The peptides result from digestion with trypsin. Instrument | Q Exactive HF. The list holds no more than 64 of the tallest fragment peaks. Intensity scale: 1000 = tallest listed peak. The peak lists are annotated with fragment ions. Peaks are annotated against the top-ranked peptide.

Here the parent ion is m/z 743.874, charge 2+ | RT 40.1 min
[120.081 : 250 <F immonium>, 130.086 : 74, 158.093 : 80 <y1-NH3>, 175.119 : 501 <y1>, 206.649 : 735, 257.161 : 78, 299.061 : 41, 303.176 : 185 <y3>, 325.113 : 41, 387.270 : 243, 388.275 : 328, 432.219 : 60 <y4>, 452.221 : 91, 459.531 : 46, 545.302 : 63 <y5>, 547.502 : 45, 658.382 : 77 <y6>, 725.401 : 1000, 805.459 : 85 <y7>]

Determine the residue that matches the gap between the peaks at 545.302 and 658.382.
Spacing 113.080 -> leucine or isoleucine (L/I), residue mass 113.084.

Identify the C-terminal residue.
Arginine (R)

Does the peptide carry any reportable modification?
Yes, the peptide carries oxidation on M5.

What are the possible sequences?
TTFGM(ox)QFLLEGAR (confident, 99%)